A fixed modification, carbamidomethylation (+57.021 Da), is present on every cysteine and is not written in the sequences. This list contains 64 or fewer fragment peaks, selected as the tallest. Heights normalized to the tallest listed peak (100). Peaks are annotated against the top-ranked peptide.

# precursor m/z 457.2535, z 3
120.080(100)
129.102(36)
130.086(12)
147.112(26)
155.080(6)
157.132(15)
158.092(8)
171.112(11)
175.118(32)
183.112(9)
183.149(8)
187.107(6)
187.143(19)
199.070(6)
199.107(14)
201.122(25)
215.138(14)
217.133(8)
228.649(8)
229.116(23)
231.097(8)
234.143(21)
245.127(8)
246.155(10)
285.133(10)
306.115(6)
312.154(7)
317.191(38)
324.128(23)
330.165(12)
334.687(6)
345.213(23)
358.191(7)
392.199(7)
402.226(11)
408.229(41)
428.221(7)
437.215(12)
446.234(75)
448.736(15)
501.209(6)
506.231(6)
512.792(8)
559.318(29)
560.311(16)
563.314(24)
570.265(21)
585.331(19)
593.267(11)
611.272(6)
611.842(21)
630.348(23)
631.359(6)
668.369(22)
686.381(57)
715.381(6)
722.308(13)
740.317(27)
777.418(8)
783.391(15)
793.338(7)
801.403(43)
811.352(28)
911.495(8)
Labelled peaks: 147.112 -> y1; 234.143 -> y2; 668.369 -> y6; 334.687 -> y6++; 911.495 -> y8; 512.792 -> y9++; 563.314 -> y10++; 611.842 -> y11++; 408.229 -> y11+++; 245.127 -> b2; 129.102 -> y1-H2O; 130.086 -> y1-NH3; 217.133 -> a2; 312.154 -> int(TLD-H2O); 330.165 -> int(TLD); 120.080 -> Imm-F
Proposed peptides:
1. FPTLDKPTHVSK, 0.98
Modifications: none | Molecular formula: C63H100N16O18 | Calculated monoisotopic mass: 1368.7402 Da | Error: -1.1 ppm | Share of listed intensity explained: 31% | Bonds covered: 7 of 11 | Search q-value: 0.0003 | From protein: BEN domain-containing protein (CELE_F12F6.1, G5EE62) | Location: 391-402 | Measured neutral mass: 1368.739 Da | Stretches of unproven order: D5-K6, P7-V10

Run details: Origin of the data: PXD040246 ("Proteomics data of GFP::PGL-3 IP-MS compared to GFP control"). Origin (species): Caenorhabditis elegans. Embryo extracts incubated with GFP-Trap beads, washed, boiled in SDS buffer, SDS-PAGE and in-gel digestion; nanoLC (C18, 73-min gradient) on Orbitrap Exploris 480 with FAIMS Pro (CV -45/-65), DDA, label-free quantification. The sample: material: embryos; treatment: heat stress (26 °C); extract: GFP-Trap immunoprecipitation. Proteins were proteolysed with trypsin. Precursors were fragmented using HCD; instrument: Orbitrap Exploris 480.